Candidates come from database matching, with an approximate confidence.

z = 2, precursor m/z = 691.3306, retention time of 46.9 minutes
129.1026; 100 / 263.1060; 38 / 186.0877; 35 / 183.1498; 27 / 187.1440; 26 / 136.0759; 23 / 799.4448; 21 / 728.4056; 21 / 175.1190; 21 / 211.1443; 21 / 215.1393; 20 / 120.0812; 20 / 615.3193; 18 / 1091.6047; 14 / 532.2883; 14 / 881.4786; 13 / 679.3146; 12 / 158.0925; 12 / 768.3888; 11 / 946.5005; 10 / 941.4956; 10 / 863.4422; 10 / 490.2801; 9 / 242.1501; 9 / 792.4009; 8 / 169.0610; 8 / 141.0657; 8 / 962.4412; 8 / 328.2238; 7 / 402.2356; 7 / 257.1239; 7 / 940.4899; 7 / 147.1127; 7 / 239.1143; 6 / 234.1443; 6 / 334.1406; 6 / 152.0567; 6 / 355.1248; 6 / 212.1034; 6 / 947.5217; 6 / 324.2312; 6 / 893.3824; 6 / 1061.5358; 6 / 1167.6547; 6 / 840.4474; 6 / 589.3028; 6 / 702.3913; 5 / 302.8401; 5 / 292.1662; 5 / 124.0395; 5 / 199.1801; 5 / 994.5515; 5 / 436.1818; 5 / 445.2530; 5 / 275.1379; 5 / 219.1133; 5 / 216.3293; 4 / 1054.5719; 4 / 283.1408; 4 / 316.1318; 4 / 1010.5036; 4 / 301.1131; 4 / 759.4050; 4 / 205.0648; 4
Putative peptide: ANADFAIM[Oxidation]SGGGVR, 99%
Modified residues: oxidation on M8
Theoretical neutral mass: 1380.6456 Da
Mass error: +0.8 ppm
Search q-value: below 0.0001
Protein: Protein UshA [includes: UDP-sugar hydrolase and 5'-nucleotidase] (ushA, B4F1P5)
Position in protein: 399-412
Precursor neutral mass: 1380.647 Da
Order taken from the database: A1-N2, G10-V13
Explained peaks: 120.08 immonium F | 158.09 a2 | 169.06 b2-NH3 | 175.12 y1 | 186.09 b2 | 239.11 b3-H2O | 257.12 b3 | 301.11 internal NAD | 334.14 internal ADF | 355.12 b4-NH3 | 445.25 y5 | 532.29 y6 | 615.32 y7-CH4SO | 679.31 y7 | 728.41 y8-CH4SO | 792.40 y8 | 799.44 y9-CH4SO | 863.44 y9 | 1010.50 y10 | 1061.54 y11-CH4SO
Further peaks fit a co-eluting peptide: YKPLLGTNYVSK, charge 2, m/z 691.89; its peaks: 147.11 y1 | 234.14 y2 | 292.17 b2 | 768.39 y7 | 881.48 y8 | 994.55 y9 | 1091.60 y10

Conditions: The study covers Candida albicans and Proteus mirabilis HI4320. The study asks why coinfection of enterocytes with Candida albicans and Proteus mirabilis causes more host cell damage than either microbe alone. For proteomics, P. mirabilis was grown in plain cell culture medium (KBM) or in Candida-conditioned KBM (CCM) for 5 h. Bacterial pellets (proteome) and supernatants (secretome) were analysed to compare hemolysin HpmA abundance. The sample: strain: HI4320; medium: KBM cell culture medium; treatment: none (unconditioned medium); time: 5 h. The protease here was trypsin. Source instrument: Q Exactive HF.